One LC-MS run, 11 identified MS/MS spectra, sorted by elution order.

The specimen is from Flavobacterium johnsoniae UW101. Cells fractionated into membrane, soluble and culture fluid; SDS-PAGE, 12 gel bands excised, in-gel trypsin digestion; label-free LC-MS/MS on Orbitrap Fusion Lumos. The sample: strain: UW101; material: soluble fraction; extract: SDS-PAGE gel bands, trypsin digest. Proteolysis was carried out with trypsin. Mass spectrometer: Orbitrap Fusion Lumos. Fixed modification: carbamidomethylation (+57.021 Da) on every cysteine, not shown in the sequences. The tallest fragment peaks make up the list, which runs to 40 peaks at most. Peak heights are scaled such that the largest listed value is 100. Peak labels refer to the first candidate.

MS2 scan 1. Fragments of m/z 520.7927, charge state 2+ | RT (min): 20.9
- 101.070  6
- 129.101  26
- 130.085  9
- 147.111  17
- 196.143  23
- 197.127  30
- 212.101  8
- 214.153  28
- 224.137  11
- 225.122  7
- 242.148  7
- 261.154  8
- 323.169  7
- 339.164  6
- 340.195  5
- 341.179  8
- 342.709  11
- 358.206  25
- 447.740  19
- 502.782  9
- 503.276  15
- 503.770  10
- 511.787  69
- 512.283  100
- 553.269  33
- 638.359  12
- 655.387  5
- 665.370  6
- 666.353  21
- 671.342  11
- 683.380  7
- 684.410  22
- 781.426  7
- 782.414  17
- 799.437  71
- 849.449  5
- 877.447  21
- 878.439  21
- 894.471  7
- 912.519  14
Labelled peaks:
- 101.070: a1
- 129.101: y1-H2O
- 130.085: y1-NH3
- 147.111: y1
- 212.101: int(PN)
- 214.153: a2
- 224.137: b2-H2O
- 225.122: b2-NH3
- 242.148: b2
- 261.154: y2
- 339.164: b3-H2O
- 340.195: y3-H2O
- 341.179: y3-NH3
- 342.709: y6^2
- 358.206: y3
- 447.740: b8^2
- 511.787: prec-H2O^2
- 512.283: prec-NH3^2
- 553.269: b5-NH3
- 655.387: a6
- 665.370: b6-H2O
- 666.353: b6-NH3
- 683.380: b6
- 684.410: y6
- 781.426: y7-H2O
- 782.414: y7-NH3
- 799.437: y7
- 877.447: b8-NH3
- 894.471: b8
- 912.519: y8
What it could be:
1) QLDGRIPNK	0.99

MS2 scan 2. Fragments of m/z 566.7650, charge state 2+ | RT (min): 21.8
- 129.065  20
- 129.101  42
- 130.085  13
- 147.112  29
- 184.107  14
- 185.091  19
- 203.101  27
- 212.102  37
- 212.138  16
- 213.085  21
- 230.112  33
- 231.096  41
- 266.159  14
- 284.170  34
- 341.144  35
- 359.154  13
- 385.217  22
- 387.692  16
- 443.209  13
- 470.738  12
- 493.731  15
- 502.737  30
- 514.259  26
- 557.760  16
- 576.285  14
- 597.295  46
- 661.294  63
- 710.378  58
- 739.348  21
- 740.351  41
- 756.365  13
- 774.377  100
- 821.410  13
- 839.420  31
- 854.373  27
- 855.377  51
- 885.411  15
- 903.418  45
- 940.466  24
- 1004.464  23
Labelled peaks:
- 129.065: b2
- 129.101: y1-H2O
- 130.085: y1-NH3
- 147.112: y1
- 203.101: int(TE-CO)
- 212.102: b3-H2O
- 213.085: int(TE-H2O)
- 230.112: b3
- 231.096: int(TE)
- 266.159: y2-H2O
- 284.170: y2
- 341.144: b4-H2O
- 359.154: b4
- 385.217: y3
- 387.692: y6^2
- 443.209: y7-H2O^2
- 470.738: y8-CH4SO^2
- 493.731: y8-H2O^2
- 502.737: y8^2
- 514.259: y4
- 557.760: prec-H2O^2
- 597.295: y5-CH4SO
- 661.294: y5
- 710.378: y6-CH4SO
- 756.365: y6-H2O
- 774.377: y6
- 839.420: y7-CH4SO
- 885.411: y7-H2O
- 903.418: y7
- 940.466: y8-CH4SO
- 1004.464: y8
What it could be:
1) GATELM(ox)ETHK	0.99

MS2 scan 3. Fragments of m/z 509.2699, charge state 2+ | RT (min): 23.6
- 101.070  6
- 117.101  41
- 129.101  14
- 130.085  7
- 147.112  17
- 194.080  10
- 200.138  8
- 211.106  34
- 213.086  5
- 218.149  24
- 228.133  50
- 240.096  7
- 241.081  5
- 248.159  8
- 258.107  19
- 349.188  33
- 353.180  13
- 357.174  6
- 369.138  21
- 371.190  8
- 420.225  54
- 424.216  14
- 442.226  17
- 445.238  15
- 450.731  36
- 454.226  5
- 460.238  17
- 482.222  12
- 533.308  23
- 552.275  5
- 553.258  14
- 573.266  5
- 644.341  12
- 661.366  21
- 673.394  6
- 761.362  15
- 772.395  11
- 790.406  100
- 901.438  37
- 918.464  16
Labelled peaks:
- 101.070: imm Q
- 129.101: y1-H2O
- 130.085: y1-NH3
- 147.112: y1
- 200.138: a2
- 211.106: b2-NH3
- 218.149: y2
- 228.133: b2
- 240.096: int(QE-H2O)
- 258.107: int(QE)
- 349.188: y3
- 353.180: int(EQI-H2O)
- 357.174: b3
- 371.190: int(EQI)
- 420.225: y4
- 442.226: int(EQIA)
- 450.731: y8-H2O^2
- 533.308: y5
- 644.341: y6-NH3
- 661.366: y6
- 772.395: y7-H2O
- 790.406: y7
- 901.438: y8-NH3
- 918.464: y8
What it could be:
1) VQEQIAMAK	0.99

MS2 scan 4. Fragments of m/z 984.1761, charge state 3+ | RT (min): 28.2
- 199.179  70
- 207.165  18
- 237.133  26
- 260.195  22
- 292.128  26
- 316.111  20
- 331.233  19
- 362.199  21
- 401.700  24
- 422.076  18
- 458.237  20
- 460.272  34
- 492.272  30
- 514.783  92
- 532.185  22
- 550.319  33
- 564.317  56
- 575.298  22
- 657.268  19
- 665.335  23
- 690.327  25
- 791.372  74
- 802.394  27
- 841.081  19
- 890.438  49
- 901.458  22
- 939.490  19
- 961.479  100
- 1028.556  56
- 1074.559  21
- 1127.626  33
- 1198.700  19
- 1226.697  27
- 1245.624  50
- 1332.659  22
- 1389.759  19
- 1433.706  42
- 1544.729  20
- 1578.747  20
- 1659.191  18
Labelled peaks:
- 199.179: a2
- 237.133: int(VH)
- 260.195: y2
- 292.128: int(YQ)
- 316.111: int(DEA)
- 331.233: y3
- 460.272: y4
- 514.783: b9^2
- 564.317: b10^2
- 575.298: y5
- 690.327: y6
- 791.372: y7
- 890.438: y8
- 961.479: y9
- 1028.556: b9
- 1074.559: y10
- 1127.626: b10
- 1198.700: a11
- 1226.697: b11
- 1245.624: y12
- 1332.659: y13
- 1389.759: b12
- 1433.706: y14
- 1544.729: y15-NH3
What it could be:
1) LIKQGHDVHVVYQTSGNIAVTDDEALK	0.99

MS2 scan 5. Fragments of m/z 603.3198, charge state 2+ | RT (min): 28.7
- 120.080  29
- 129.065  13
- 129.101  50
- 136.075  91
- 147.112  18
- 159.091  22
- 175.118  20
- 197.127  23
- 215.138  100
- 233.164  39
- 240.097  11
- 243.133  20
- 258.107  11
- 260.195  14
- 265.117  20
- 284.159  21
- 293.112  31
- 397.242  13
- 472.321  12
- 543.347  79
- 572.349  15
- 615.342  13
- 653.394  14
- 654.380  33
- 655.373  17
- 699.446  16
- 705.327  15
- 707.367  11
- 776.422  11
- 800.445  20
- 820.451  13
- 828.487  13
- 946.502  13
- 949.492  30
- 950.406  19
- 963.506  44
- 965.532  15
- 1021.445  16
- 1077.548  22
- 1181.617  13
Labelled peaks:
- 129.101: y1-H2O
- 136.075: imm Y
- 147.112: y1
- 215.138: a2
- 240.097: int(EQ-H2O)
- 243.133: b2
- 258.107: int(EQ)
- 260.195: y2
- 265.117: int(YE-CO)
- 284.159: int(PSV)
- 293.112: int(YE)
- 397.242: int(PSVI)
- 543.347: y5
- 653.394: y6-H2O
- 654.380: y6-NH3
- 800.445: y7
- 963.506: y8
What it could be:
1) EIYEQPSVIK	0.99

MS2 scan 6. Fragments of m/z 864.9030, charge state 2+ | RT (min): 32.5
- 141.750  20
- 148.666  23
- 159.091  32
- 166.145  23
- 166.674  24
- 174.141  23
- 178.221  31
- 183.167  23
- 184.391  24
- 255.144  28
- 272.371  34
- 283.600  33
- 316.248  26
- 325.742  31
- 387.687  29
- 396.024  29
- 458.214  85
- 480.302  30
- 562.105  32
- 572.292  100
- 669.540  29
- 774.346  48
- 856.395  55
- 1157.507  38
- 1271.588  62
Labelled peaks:
- 159.091: imm W
- 255.144: y2-NH3
- 458.214: b3
- 572.292: y4
- 774.346: y6
- 856.395: prec-NH3^2
- 1157.507: b10
- 1271.588: b11
What it could be:
1) RWDAPITDSDNWPR	0.90

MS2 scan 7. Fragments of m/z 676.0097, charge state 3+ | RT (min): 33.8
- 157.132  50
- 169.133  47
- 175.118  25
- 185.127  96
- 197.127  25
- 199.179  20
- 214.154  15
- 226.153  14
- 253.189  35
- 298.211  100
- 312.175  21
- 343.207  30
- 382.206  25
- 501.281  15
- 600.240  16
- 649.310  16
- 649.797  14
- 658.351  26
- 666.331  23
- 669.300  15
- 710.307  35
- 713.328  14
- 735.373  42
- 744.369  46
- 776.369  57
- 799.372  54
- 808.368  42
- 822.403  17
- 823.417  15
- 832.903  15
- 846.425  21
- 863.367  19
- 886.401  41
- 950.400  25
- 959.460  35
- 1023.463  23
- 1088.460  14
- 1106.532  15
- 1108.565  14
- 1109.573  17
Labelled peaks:
- 157.132: a2
- 175.118: y1
- 185.127: b2
- 298.211: b3
- 343.207: y3
- 382.206: int(PVGGA)
- 710.307: y13^2
- 776.369: y15-CH4SO^2
- 799.372: y7-CH4SO
- 808.368: y15^2
- 863.367: y7
- 886.401: y8-CH4SO
- 950.400: y8
- 1023.463: y9-CH4SO
What it could be:
1) ALILPVGGAFHSPM(ox)M(ox)EPAR	0.90

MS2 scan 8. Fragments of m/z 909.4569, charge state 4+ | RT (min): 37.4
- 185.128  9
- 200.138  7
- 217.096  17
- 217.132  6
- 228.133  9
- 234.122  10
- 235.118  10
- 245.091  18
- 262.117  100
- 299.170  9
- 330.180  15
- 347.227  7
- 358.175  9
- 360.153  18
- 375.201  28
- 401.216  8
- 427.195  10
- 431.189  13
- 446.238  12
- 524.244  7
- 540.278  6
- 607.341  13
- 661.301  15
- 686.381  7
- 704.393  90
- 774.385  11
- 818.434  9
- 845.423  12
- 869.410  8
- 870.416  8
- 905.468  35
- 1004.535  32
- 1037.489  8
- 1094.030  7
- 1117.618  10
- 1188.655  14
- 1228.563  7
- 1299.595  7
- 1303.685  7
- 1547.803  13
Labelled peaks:
- 185.128: int(IA)
- 200.138: int(NI-CO)
- 228.133: int(NI)
- 234.122: a2
- 235.118: int(HP)
- 245.091: b2-NH3
- 262.117: b2
- 299.170: int(NIA)
- 347.227: y3
- 358.175: b3-NH3
- 360.153: int(PFD)
- 375.201: b3
- 431.189: int(PFDA)
- 446.238: b4
- 607.341: y5
- 686.381: y6-H2O
- 704.393: y6
- 818.434: y7
- 905.468: y8
- 1004.535: y9
- 1117.618: y10
- 1188.655: y11
- 1303.685: y12
- 1547.803: y14
What it could be:
1) FNIALGDTLHHPHYIDDKPFDAIVSNPPYSIK	0.90

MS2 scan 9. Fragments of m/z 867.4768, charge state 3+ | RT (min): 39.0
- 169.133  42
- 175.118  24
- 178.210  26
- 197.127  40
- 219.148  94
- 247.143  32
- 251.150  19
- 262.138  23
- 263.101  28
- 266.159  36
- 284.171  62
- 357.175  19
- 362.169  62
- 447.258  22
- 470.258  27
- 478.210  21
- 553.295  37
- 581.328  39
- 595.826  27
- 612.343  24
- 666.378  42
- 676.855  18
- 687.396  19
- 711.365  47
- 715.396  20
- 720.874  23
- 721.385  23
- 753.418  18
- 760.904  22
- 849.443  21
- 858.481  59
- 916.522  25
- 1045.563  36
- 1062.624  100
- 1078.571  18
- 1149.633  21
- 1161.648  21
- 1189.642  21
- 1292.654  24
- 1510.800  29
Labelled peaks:
- 169.133: int(VP-CO)
- 197.127: int(VP)
- 219.148: a2
- 247.143: b2
- 251.150: int(LH)
- 263.101: int(FD)
- 266.159: y2-H2O
- 284.171: y2
- 357.175: int(INE)
- 362.169: b3
- 470.258: int(INEL)
- 553.295: int(PVINE)
- 666.378: int(PVINEL)
- 676.855: b11^2
- 711.365: b12-H2O^2
- 753.418: y6
- 760.904: b13-H2O^2
- 858.481: b7
- 1062.624: y9
- 1161.648: a10
- 1189.642: b10
What it could be:
1) VFDINIRPPHYSVPVINELLHK	0.90

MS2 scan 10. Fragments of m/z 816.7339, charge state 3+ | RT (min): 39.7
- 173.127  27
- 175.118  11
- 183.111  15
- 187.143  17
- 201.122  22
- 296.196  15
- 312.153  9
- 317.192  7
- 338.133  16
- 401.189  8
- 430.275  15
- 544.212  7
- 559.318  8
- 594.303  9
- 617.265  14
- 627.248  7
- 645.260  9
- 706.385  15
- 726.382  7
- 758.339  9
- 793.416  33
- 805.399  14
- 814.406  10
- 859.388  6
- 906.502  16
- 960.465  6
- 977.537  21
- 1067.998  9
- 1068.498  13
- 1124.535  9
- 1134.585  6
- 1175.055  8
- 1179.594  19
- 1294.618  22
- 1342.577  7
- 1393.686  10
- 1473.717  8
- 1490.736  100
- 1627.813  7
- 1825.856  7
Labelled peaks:
- 173.127: a2
- 175.118: y1
- 183.111: b2-H2O
- 201.122: b2
- 296.196: b3-H2O
- 312.153: int(PVD)
- 317.192: y3
- 430.275: y4
- 559.318: y5
- 706.385: y6
- 793.416: y7
- 805.399: y15-H2O^2
- 814.406: y15^2
- 906.502: y8
- 977.537: y9
- 1067.998: y20^2
- 1068.498: y20^2 iso1
- 1124.535: y21^2
- 1175.055: y22^2
- 1179.594: y11
- 1294.618: y12
- 1393.686: y13
- 1473.717: y14-NH3
- 1490.736: y14
- 1627.813: y15
What it could be:
1) VTLTDGSFHPVDSDALSFELAAR	0.99

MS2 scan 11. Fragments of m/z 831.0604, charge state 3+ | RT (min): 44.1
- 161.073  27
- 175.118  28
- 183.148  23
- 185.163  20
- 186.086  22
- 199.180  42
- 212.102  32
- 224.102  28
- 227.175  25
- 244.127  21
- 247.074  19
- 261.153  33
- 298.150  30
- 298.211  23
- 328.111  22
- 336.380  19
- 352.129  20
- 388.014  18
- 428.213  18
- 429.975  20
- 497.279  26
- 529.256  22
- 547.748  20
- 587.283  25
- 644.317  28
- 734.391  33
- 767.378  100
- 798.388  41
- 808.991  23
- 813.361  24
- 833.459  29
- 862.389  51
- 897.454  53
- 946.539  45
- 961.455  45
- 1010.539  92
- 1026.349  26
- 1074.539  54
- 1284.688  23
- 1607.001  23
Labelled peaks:
- 161.073: a2
- 186.086: int(GGA)
- 244.127: y2-NH3
- 261.153: y2
- 428.213: int(AENI)
- 497.279: y4
- 529.256: y9-NH3^2
- 644.317: y5
- 798.388: y7-CH4SO
- 862.389: y7
- 897.454: y8-CH4SO
- 961.455: y8
- 1010.539: y9-CH4SO
- 1074.539: y9
What it could be:
1) GMGGAMDLVASAENIIVAM(ox)M(ox)HVNK	0.90